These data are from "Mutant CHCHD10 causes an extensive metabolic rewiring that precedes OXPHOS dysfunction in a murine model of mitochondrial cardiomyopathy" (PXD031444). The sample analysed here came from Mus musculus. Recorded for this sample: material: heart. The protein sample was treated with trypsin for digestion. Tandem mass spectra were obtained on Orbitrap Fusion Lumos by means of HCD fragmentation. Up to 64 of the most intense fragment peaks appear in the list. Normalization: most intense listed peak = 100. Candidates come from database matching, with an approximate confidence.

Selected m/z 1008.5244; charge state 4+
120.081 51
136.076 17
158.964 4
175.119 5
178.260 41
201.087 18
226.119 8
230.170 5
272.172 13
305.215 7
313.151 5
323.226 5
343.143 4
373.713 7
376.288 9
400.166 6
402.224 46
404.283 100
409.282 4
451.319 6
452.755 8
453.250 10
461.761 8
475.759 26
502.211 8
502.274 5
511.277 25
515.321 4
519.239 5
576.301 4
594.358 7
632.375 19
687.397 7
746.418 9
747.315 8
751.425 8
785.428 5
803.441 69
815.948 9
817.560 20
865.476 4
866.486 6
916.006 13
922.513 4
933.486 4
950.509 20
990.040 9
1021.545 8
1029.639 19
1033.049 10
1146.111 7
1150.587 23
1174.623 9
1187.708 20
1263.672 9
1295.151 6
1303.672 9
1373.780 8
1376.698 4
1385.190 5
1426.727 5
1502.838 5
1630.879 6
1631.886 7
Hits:
1. [TMTpro]-VPMNGFAELYGSNGPQSFTVEQWGTPDK[TMTpro]LPR (confident)
Molecular formula: C170[13C]14H278N42[15N]4O53S
Monoisotopic mass: 4030.0544 Da
Explained intensity: 67%
Cleavages seen: 20 of 30
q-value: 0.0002
Organism: Mus musculus
Measured neutral mass: 4030.068 Da
What each peak is: imm(F) (120.08); imm(Y) (136.08); y1 (175.12); int AE (201.09); int PQ (226.12); y2 (272.17); cleaved tag (305.22); int PQS (313.15); int PMN (343.14); a1 (376.29); int PMNG (400.17); b1 (404.28); y4(2+) (409.28); y6(2+) (515.32); y8(2+) (594.36); b3 (632.38); y9(2+) (687.40); b4 (746.42); y10(2+) (751.43); b5-H2O (785.43); b5 (803.44); y11(2+) (815.95); y4 (817.56); y12(2+) (865.48); y13(2+) (916.01); a6 (922.51); b6-NH3 (933.49); b6 (950.51); b7 (1021.55); y6 (1029.64); y15(2+) (1033.05); b8 (1150.59); y8 (1187.71); b9 (1263.67); y9 (1373.78); b10 (1426.73); y11 (1630.88); y11+i (1631.89)